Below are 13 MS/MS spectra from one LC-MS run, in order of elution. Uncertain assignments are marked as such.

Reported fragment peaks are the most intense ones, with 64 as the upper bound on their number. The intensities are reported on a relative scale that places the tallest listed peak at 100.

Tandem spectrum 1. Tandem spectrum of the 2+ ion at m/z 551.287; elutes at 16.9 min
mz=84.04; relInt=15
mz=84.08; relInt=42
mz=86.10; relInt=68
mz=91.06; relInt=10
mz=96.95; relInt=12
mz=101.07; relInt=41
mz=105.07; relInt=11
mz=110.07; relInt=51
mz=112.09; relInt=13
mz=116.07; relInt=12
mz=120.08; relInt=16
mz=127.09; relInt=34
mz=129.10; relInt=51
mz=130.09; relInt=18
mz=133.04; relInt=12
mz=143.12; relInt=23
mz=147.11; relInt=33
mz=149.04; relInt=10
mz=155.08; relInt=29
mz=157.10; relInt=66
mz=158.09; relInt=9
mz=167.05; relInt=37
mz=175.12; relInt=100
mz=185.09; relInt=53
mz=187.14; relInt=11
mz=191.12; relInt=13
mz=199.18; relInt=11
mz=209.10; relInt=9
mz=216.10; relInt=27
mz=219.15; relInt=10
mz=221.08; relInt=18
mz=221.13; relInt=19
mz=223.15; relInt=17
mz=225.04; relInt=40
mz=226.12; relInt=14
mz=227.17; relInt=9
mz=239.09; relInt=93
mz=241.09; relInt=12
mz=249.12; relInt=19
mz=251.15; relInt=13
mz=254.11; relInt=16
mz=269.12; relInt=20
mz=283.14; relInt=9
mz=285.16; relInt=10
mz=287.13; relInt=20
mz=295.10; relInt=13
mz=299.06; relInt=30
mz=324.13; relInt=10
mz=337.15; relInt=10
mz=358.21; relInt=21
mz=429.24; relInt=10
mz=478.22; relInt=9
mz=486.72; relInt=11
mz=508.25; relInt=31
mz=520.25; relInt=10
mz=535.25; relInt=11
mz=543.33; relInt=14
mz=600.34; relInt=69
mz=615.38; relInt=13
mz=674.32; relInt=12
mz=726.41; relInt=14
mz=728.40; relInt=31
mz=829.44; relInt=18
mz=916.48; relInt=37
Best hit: SPSTQGPTGIR at M+1 (high, 99%)
Bonds covered: 5 of 10 | Residues whose order the peaks leave open: S1-P2, S3-T4, P7-I10
Labelled peaks: 175.12 = y1 | 543.33 = y5 | 600.34 = y6 | 728.40 = y7 | 916.48 = y9 | 185.09 = b2 | 158.09 = y1-NH3 | 429.24 = y4-NH3 | 254.11 = b3-H2O | 157.10 = a2 | 269.12 = internal TQG-H2O | 283.14 = internal QGP | 287.13 = internal TQG | 84.04 = immonium Q-NH3 | 86.10 = immonium L/I | 101.07 = immonium Q | 112.09 = immonium R-NH3

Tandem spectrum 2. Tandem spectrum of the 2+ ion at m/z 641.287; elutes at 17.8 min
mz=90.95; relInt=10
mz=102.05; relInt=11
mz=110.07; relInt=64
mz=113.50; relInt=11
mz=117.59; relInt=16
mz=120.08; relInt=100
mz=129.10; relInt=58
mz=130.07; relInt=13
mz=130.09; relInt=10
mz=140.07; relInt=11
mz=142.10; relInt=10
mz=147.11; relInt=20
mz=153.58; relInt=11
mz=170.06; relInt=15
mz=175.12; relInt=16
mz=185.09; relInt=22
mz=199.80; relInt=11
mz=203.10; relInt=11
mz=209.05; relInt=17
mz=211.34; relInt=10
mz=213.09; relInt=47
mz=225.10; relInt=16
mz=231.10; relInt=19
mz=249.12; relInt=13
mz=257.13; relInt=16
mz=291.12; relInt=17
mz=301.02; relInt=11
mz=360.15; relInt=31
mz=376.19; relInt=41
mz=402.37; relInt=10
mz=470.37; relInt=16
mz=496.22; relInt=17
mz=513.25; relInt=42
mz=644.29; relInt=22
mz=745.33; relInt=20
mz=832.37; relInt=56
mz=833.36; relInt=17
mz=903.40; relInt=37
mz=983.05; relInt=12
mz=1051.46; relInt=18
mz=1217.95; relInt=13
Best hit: ETFASTMHGSGR at M+1 (high, 99%)
Bonds covered: 8 of 11 | Residues whose order the peaks leave open: E1-T2, G9-G11
Labelled peaks: 175.12 = y1 | 376.19 = y4 | 513.25 = y5 | 644.29 = y6 | 745.33 = y7 | 832.37 = y8 | 903.40 = y9 | 231.10 = b2 | 496.22 = y5-NH3 | 213.09 = b2-H2O | 360.15 = b3-H2O | 102.05 = a1 | 203.10 = a2 | 249.12 = internal TF | 110.07 = immonium H | 120.08 = immonium F

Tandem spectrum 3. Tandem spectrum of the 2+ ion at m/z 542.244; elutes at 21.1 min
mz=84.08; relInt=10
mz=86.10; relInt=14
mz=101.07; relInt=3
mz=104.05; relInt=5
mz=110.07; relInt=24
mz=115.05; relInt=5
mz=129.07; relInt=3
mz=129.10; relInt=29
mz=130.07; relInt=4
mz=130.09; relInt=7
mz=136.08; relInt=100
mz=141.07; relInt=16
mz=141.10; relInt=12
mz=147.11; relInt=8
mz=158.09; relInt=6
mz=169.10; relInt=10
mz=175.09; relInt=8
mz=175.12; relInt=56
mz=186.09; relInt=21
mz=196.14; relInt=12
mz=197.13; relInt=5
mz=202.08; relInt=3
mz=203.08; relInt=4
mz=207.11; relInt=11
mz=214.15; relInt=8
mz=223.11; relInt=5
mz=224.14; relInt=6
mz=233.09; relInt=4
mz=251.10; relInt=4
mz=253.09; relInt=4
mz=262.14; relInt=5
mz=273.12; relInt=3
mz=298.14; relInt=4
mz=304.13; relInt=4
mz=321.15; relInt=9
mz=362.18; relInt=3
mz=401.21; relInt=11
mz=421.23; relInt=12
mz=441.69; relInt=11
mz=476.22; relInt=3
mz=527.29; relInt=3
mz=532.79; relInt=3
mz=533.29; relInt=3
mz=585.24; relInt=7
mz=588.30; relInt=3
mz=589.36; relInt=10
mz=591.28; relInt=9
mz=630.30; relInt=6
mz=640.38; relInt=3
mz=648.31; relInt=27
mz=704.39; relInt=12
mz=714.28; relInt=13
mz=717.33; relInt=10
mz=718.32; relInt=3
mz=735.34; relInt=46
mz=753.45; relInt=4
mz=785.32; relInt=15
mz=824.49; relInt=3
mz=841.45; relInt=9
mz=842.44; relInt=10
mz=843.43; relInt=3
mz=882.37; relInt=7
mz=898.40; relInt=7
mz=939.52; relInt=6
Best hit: GGAYSGPTW(+31.99)R (fairly high, 85%) / anything else (very low, 15%)
Bonds covered: 6 of 9 | Residues whose order the peaks leave open: P7-W9
Labelled peaks: 175.12 = y1 | 591.28 = y4 | 648.31 = y5 | 735.34 = y6 | 898.40 = y7 | 115.05 = b2 | 186.09 = b3 | 476.22 = y3-H2O | 630.30 = y5-H2O | 717.33 = y6-H2O | 718.32 = y6-NH3 | 158.09 = a3 | 101.07 = internal GA-CO | 129.07 = internal GA | 223.11 = internal YS-CO | 233.09 = internal YS-H2O | 251.10 = internal YS | 136.08 = immonium Y

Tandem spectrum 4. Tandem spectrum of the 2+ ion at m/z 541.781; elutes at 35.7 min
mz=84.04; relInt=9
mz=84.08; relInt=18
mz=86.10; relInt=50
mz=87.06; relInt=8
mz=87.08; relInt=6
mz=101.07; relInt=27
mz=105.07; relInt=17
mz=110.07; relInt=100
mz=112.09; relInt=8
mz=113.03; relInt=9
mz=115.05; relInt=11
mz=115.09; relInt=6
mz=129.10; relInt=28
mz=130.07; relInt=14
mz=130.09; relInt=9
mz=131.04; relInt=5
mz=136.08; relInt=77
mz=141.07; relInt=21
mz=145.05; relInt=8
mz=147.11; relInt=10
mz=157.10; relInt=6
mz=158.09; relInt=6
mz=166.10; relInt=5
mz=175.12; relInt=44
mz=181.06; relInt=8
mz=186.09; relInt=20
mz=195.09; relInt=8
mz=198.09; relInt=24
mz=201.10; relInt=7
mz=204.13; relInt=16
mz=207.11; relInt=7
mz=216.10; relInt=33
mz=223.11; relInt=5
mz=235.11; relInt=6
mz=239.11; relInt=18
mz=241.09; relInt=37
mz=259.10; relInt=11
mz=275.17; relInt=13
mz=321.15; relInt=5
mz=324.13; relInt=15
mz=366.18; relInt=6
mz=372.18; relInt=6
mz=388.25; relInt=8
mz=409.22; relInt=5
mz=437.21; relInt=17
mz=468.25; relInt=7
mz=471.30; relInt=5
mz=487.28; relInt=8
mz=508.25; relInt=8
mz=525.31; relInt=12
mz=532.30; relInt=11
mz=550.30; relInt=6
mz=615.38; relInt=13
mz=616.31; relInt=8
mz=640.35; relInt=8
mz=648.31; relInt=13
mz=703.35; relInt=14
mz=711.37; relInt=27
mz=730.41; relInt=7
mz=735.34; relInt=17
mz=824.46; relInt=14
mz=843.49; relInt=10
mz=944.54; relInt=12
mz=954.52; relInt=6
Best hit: (+43.01)-SQIADHLAGK (fairly high, 90%)
Bonds covered: 8 of 9 | Residues whose order the peaks leave open: A4-D5
Labelled peaks: 147.11 = y1 | 204.13 = y2 | 275.17 = y3 | 388.25 = y4 | 525.31 = y5 | 711.37 = y7 | 824.46 = y8 | 131.04 = b1 | 259.10 = b2 | 372.18 = b3 | 129.10 = y1-H2O | 130.09 = y1-NH3 | 468.25 = y9-NH3^2 | 241.09 = b2-H2O | 324.13 = internal ADH | 366.18 = internal DHL | 437.21 = internal IADH | 84.04 = immonium Q-NH3 | 84.08 = immonium K-NH3 | 86.10 = immonium L/I | 101.07 = immonium Q | 110.07 = immonium H

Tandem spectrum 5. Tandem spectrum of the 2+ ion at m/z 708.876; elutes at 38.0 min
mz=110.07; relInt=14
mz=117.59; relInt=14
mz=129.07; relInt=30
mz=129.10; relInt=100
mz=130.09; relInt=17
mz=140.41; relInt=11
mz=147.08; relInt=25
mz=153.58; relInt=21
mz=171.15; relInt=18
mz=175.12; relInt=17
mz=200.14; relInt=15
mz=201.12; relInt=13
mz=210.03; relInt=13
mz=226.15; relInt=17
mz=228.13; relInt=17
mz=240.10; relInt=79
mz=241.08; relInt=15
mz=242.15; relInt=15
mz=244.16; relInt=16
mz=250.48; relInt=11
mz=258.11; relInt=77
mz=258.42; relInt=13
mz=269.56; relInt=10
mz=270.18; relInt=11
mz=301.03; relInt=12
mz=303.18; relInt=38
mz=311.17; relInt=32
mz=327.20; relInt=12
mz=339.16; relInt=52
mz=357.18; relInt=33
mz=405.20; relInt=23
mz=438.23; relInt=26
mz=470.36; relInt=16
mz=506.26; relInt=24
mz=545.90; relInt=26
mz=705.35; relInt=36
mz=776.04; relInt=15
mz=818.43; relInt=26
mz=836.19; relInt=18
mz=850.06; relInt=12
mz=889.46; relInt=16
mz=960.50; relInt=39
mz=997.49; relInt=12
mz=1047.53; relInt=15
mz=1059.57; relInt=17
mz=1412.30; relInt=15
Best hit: EQVVAALAQTSGNK at M+1 (high, 99%)
Bonds covered: 8 of 13 | Residues whose order the peaks leave open: E1-Q2, A8-Q9, S11-K14
Labelled peaks: 405.20 = y4 | 506.26 = y5 | 705.35 = y7 | 818.43 = y8 | 889.46 = y9 | 960.50 = y10 | 1059.57 = y11 | 258.11 = b2 | 357.18 = b3 | 129.10 = y1-H2O | 130.09 = y1-NH3 | 240.10 = b2-H2O | 241.08 = b2-NH3 | 339.16 = b3-H2O | 438.23 = b4-H2O | 200.14 = internal QV-CO | 228.13 = internal QV | 242.15 = internal VAA | 270.18 = internal VVA | 327.20 = internal QVV

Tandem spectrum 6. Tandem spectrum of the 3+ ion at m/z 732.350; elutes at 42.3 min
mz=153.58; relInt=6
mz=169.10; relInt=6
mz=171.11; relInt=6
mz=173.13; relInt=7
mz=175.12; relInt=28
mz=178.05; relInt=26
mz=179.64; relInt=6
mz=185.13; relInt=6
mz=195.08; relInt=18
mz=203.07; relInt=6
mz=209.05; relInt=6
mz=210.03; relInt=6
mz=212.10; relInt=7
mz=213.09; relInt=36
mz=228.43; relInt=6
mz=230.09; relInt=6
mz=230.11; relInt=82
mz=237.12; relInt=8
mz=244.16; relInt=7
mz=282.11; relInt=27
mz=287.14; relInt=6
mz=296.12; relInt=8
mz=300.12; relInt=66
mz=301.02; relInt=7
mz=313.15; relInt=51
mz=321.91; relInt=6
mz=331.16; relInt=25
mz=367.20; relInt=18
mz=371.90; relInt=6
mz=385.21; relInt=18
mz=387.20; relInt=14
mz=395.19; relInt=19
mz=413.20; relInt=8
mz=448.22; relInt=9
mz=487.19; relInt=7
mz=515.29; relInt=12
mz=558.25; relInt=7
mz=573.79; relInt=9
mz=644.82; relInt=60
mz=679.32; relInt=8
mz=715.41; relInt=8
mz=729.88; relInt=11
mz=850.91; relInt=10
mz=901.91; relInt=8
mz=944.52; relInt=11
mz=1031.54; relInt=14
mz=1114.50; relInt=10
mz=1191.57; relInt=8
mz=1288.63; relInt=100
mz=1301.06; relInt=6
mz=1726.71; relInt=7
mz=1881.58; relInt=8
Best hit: TQTYPDSIPC(+57.02)SGTATVKPDR at M+1 (high, 99%)
Bonds covered: 10 of 19 | Residues whose order the peaks leave open: T1-Q2, P5-I8, G12-V16, P18-D19
Labelled peaks: 175.12 = y1 | 387.20 = y3 | 515.29 = y4 | 944.52 = y9 | 1031.54 = y10 | 1191.57 = y11 | 1288.63 = y12 | 644.82 = y12^2 | 850.91 = y16^2 | 230.11 = b2 | 331.16 = b3 | 212.10 = b2-H2O | 213.09 = b2-NH3 | 313.15 = b3-H2O | 203.07 = internal DS | 282.11 = internal PDS-H2O | 300.12 = internal PDS | 413.20 = internal PDSI

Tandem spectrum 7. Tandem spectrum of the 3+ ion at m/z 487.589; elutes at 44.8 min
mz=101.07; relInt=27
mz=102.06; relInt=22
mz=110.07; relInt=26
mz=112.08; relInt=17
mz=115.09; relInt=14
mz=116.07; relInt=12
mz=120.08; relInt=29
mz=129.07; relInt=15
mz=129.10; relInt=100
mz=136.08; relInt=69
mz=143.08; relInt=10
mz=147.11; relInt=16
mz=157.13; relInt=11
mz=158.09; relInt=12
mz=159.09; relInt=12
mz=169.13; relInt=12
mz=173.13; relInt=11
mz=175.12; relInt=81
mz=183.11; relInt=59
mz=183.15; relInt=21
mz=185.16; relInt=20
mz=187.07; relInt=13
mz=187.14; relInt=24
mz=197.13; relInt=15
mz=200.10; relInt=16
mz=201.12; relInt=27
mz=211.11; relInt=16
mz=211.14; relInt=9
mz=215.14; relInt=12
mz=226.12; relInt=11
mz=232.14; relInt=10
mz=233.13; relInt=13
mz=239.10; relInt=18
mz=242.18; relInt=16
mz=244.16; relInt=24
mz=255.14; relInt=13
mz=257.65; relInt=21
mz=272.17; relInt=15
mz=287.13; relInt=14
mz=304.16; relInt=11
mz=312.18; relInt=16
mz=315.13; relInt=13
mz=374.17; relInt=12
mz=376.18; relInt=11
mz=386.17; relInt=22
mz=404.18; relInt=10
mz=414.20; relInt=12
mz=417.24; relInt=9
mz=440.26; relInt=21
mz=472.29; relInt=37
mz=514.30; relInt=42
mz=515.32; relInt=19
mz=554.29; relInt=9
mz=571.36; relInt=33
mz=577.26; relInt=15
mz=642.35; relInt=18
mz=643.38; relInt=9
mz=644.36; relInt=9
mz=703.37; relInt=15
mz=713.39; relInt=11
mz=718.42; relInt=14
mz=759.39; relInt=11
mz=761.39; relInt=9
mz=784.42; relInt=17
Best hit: VGEQYVAAGAPIER at M+1 (high, 99%)
Bonds covered: 9 of 13 | Residues whose order the peaks leave open: V1-Q4, G9-A10
Labelled peaks: 175.12 = y1 | 304.16 = y2 | 417.24 = y3 | 514.30 = y4 | 257.65 = y4^2 | 642.35 = y6 | 713.39 = y7 | 784.42 = y8 | 414.20 = b4 | 577.26 = b5 | 158.09 = y1-NH3 | 287.13 = y2-NH3 | 129.10 = a2 | 200.10 = internal AAG | 226.12 = internal GAP | 315.13 = internal GEQ | 101.07 = immonium Q | 102.06 = immonium E | 136.08 = immonium Y

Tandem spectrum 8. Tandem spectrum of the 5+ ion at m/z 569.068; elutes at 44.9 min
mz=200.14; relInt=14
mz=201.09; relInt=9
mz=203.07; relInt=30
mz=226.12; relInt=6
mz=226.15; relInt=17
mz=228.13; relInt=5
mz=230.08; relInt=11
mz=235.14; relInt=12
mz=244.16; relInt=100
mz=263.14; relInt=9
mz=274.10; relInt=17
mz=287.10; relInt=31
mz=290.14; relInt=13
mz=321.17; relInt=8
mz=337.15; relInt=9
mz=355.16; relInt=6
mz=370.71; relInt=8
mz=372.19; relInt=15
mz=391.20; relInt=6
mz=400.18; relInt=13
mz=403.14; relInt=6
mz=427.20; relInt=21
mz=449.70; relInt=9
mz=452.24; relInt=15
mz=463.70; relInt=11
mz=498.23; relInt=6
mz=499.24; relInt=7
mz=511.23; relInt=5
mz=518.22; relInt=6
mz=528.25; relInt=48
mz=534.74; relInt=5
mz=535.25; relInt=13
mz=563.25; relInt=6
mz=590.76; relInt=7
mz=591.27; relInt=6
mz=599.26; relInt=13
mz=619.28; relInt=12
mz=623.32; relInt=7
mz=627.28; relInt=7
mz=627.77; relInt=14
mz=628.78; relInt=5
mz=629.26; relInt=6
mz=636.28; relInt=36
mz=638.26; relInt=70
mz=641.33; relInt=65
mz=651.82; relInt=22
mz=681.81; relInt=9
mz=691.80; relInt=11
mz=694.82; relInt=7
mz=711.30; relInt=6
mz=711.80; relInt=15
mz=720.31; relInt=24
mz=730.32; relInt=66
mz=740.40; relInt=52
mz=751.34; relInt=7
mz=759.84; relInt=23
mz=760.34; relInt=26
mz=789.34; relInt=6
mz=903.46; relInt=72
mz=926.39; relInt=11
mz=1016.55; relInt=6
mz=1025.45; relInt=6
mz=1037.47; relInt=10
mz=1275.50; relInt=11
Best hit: SDAESKGNHVGDGQGVGDNIYVITHDR at M+1 (high, 99%)
Bonds covered: 19 of 26 | Residues whose order the peaks leave open: S1-D2, S5-N8, G11-D12, D18-N19, D26-R27
Labelled peaks: 290.14 = y2 | 427.20 = y3 | 528.25 = y4 | 641.33 = y5 | 321.17 = y5^2 | 740.40 = y6 | 370.71 = y6^2 | 903.46 = y7 | 452.24 = y7^2 | 1016.55 = y8 | 623.32 = y10^2 | 651.82 = y11^2 | 203.07 = b2 | 274.10 = b3 | 403.14 = b4 | 789.34 = b8 | 926.39 = b9 | 463.70 = b9^2 | 1025.45 = b10 | 599.26 = b12^2 | 627.77 = b13^2 | 691.80 = b14^2 | 720.31 = b15^2 | 711.30 = b15-H2O^2 | 711.80 = b15-NH3^2 | 200.14 = internal NI-CO | 201.09 = internal AE | 228.13 = internal NI | 230.08 = internal DN | 235.14 = internal YV-CO | 263.14 = internal YV | 287.10 = internal GDN | 391.20 = internal NIY | 400.18 = internal GDNI

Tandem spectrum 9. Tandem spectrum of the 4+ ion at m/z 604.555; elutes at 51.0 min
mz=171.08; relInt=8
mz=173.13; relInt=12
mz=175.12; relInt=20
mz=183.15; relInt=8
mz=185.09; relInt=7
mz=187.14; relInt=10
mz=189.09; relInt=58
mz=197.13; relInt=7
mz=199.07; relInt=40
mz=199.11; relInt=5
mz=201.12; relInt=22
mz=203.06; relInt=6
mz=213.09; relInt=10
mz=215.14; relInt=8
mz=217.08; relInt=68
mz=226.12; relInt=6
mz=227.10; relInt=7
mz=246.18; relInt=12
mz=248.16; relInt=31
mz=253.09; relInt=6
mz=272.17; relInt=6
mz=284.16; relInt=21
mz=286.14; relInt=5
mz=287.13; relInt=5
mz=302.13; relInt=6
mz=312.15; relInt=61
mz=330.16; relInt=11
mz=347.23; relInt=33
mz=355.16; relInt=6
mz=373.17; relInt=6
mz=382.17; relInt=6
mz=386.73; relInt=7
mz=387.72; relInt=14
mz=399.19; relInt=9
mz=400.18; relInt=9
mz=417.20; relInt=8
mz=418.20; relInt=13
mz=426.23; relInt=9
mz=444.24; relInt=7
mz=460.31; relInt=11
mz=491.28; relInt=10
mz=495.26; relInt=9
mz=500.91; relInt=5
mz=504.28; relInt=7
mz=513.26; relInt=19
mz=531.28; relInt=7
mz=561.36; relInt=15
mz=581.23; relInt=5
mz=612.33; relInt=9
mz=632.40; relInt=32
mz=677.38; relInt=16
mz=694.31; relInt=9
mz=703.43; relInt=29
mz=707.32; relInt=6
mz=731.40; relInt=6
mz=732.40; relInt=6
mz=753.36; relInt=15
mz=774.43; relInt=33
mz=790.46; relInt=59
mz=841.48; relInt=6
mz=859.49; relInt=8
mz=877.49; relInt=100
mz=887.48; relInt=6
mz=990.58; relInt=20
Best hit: LN(+0.98)NHDVLHDEKDPLPSVTGSVK (very low, 30%) / LNN(+0.98)HDVLHDEKDPLPSVTGSVK (very low, 25%) / anything else (low, 45%)
Labelled peaks (first sequence): 246.18 = y2 | 491.28 = y5 | 677.38 = y7 | 774.43 = y8 | 387.72 = y8^2 | 694.31 = b6 | 707.32 = b12-H2O^2 | 201.12 = a2

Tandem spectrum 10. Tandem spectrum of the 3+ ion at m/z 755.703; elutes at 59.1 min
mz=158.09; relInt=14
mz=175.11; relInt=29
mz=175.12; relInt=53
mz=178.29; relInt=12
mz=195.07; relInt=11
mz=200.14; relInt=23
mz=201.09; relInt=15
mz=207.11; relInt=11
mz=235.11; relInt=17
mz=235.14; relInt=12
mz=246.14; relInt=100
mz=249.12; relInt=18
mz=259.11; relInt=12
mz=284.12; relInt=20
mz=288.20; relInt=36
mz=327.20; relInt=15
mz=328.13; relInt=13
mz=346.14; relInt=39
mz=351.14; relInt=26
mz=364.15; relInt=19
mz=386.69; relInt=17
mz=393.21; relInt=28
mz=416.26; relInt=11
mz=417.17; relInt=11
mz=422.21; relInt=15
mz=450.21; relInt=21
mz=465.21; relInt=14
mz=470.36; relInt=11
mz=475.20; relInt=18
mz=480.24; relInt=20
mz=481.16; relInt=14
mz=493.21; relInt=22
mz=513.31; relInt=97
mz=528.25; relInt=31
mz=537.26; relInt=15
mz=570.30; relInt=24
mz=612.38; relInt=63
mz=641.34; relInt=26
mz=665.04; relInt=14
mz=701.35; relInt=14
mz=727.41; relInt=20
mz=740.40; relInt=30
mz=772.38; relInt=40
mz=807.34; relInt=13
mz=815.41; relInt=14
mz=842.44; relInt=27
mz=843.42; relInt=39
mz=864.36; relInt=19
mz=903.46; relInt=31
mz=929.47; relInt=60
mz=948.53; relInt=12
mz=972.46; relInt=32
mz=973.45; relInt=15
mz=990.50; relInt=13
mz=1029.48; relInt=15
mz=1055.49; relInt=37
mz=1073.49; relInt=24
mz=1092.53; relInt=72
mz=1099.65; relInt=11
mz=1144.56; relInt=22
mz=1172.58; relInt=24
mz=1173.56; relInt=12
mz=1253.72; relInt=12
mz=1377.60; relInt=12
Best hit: LRQGDMAAETVYSDDVPAVAR at M+1 (high, 99%)
Bonds covered: 14 of 20 | Residues whose order the peaks leave open: L1-D5, A18-A20
Labelled peaks: 175.12 = y1 | 416.26 = y4 | 513.31 = y5 | 612.38 = y6 | 727.41 = y7 | 842.44 = y8 | 929.47 = y9 | 1092.53 = y10 | 570.30 = b5 | 701.35 = b6 | 772.38 = b7 | 386.69 = b7^2 | 843.42 = b8 | 422.21 = b8^2 | 972.46 = b9 | 537.26 = b10^2 | 1172.58 = b11 | 158.09 = y1-NH3 | 1055.49 = b10-H2O | 528.25 = b10-H2O^2 | 815.41 = a8 | 201.09 = internal AE | 481.16 = internal YSDD

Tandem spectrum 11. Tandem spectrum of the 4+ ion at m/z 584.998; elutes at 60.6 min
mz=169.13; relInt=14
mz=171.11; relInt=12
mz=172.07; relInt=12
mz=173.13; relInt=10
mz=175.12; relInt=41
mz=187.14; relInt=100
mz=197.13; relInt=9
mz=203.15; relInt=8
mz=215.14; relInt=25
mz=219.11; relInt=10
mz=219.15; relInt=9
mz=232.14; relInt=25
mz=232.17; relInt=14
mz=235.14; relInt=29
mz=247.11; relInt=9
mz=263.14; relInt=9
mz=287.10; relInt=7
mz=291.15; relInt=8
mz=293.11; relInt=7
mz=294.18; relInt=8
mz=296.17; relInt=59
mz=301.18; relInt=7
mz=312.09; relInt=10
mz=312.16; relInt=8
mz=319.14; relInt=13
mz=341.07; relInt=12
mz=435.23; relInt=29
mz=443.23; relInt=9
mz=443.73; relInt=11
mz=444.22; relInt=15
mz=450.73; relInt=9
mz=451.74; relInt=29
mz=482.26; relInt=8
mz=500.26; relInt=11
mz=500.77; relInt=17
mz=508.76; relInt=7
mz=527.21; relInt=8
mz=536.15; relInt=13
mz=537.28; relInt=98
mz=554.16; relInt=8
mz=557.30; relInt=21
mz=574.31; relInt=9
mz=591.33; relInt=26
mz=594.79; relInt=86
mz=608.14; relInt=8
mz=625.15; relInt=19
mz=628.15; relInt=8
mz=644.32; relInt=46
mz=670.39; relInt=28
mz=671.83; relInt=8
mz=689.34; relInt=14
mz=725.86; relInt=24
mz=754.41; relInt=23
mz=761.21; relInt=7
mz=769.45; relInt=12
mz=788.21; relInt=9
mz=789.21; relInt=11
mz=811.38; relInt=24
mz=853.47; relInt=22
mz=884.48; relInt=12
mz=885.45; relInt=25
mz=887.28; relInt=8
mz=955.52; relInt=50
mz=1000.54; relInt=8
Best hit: GINDGDYVYVDGNPVDRPYR + an iron(III) ion in place of three protons (+52.911 Da) (site open) (fairly high, 90%)
Labelled peaks: 175.12 = y1 | 435.23 = y3 | 591.33 = y4 | 296.17 = y4^2 | 451.74 = y7^2 | 508.76 = y8^2 | 537.28 = y9^2 | 594.79 = y10^2 | 644.32 = y11^2 | 725.86 = y12^2 | 171.11 = b2 | 625.15 = b6 | 788.21 = b7 | 887.28 = b8 | 574.31 = y4-NH3 | 689.34 = y5-NH3 | 884.48 = y7-H2O | 885.45 = y7-NH3 | 443.23 = y7-NH3^2 | 500.26 = y8-NH3^2 | 169.13 = internal PV-CO | 172.07 = internal GN | 197.13 = internal PV | 235.14 = internal YV-CO | 263.14 = internal YV | 287.10 = internal DGN | 312.16 = internal PVD

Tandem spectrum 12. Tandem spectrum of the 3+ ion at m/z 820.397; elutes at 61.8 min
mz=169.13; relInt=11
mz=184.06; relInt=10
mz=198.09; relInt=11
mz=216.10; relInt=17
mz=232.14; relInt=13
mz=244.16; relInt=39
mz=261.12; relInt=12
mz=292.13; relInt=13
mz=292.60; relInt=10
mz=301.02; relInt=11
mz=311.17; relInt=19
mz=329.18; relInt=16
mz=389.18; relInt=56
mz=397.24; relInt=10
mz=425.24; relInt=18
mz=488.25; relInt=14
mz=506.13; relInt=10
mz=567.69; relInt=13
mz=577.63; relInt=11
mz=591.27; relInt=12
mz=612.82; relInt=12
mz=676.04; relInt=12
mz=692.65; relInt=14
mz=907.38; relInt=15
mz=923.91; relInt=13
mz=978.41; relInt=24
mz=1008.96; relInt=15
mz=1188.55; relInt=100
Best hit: QSLLAVGYAETHPIASNDTEEGR at M+1 (fairly high, 90%)
Bonds covered: 9 of 22 | Residues whose order the peaks leave open: Q1-S2, A5-V6, G7-H12, P13-I14, S16-D18, T19-E21, G22-R23
Labelled peaks: 232.14 = y2 | 591.27 = y5 | 907.38 = y8 | 978.41 = y9 | 1188.55 = y11 | 923.91 = y17^2 | 1008.96 = y19^2 | 216.10 = b2 | 329.18 = b3 | 198.09 = b2-H2O | 311.17 = b3-H2O | 425.24 = b4-NH3 | 292.13 = internal GYA

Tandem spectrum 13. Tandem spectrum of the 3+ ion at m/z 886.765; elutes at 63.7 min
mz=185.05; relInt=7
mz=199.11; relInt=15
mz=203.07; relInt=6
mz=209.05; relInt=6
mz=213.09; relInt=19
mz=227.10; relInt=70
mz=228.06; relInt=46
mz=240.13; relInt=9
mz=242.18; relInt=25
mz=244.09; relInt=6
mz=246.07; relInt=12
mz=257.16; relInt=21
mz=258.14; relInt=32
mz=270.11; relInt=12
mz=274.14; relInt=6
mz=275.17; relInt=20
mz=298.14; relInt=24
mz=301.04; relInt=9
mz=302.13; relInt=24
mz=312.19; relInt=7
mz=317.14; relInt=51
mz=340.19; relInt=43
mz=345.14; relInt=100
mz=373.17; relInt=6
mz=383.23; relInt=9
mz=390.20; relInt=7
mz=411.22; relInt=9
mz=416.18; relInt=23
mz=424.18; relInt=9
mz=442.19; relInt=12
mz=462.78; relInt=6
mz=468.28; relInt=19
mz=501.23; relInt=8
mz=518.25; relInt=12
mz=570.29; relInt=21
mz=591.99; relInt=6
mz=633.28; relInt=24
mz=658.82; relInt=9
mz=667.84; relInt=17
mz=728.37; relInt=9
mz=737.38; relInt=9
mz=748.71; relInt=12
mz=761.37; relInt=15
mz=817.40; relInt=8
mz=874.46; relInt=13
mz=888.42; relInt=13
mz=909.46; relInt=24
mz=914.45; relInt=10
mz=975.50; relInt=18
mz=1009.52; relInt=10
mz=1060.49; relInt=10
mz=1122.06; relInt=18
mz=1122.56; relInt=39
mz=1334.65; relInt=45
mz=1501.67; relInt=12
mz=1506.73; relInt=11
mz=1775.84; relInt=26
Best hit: (+43.01)-SDVAPEIKPGDTAPDFTLKDQDQK (fairly high, 90%)
Bonds covered: 14 of 23 | Residues whose order the peaks leave open: S1-D2, P5-K8, P9-D11, T12-A13, P14-D15, Q23-K24
Labelled peaks: 275.17 = y2 | 390.20 = y3 | 518.25 = y4 | 633.28 = y5 | 317.14 = y5^2 | 761.37 = y6 | 874.46 = y7 | 975.50 = y8 | 1122.56 = y9 | 1334.65 = y11 | 667.84 = y11^2 | 1506.73 = y13 | 1775.84 = y16 | 888.42 = y16^2 | 1122.06 = y20^2 | 246.07 = b2 | 345.14 = b3 | 416.18 = b4 | 257.16 = y2-H2O | 258.14 = y2-NH3 | 373.17 = y3-NH3 | 501.23 = y4-NH3 | 658.82 = y11-H2O^2 | 228.06 = b2-H2O | 199.11 = internal PE-CO | 213.09 = internal PD | 227.10 = internal PE | 242.18 = internal IK | 244.09 = internal DQ | 270.11 = internal PGD | 298.14 = internal APE | 340.19 = internal PEI | 411.22 = internal APEI | 442.19 = internal PGDTA | 468.28 = internal PEIK

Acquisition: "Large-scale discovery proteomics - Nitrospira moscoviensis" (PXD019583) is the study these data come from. The material is from Nitrospira moscoviensis. Sample conditions: run type: fraction series; strain: M-1; genome: NZ_CP011801.1; material: cells; medium: NOB mineral salts medium with nitrite; setting: membrane bioreactor, steady state; extract: soluble protein fraction, high pH reversed-phase fractionated; fraction: high pH fraction 3. The protease used was trypsin. Spectrometer: Q Exactive.